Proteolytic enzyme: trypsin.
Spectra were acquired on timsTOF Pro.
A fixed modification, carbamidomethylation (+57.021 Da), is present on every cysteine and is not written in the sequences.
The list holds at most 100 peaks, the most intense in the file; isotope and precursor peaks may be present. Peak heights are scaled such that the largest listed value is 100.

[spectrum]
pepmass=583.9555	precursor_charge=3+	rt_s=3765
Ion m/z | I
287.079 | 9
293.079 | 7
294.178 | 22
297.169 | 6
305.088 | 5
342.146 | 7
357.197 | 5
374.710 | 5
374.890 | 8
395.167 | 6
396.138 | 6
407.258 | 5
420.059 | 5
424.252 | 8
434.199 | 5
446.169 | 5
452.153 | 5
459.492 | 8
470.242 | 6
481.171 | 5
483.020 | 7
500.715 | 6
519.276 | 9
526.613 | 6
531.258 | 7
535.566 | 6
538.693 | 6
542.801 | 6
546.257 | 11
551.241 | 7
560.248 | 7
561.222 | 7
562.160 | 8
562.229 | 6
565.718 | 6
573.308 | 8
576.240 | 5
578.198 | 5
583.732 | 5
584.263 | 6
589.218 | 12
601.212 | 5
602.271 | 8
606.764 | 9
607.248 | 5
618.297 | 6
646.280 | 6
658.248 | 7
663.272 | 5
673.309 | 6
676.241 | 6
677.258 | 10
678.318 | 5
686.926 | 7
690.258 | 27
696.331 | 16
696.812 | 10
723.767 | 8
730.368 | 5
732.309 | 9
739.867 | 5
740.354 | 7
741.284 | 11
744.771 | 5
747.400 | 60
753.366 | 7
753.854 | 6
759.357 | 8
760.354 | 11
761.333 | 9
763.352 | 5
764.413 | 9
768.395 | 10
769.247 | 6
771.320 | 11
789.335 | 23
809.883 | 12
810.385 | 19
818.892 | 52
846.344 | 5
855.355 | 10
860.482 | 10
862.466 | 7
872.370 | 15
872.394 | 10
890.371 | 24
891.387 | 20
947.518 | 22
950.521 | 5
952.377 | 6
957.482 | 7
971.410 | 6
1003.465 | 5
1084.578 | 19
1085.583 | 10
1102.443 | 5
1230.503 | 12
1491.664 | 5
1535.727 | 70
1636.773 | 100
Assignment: LTGSCFHSLPDQIFK
Conf.: firm, 99%
Runners-up: none close
Modified residues: only the fixed ones; Theoretical neutral mass: 1748.8556 Da; Mass error: -6.2 ppm; Explained intensity: 44%; Bonds covered: 10 of 14; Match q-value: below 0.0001; Measured neutral mass: 1748.845 Da; Residues whose order the peaks leave open: C5-F6, P10-Q12, F14-K15
Interpreted peaks: {"294.178": "y2", "407.258": "y3", "542.801": "y9++", "696.331": "y11++", "730.368": "y6-NH3", "739.867": "y12++", "747.400": "y6", "759.357": "y13-H2O++", "809.883": "y14-H2O++", "810.385": "y14-NH3++", "818.892": "y14++", "860.482": "y7", "872.370": "b8-H2O", "890.371": "b8", "947.518": "y8", "1003.465": "b9", "1084.578": "y9", "1085.583": "y9 M+1", "1535.727": "y13", "1636.773": "y14"}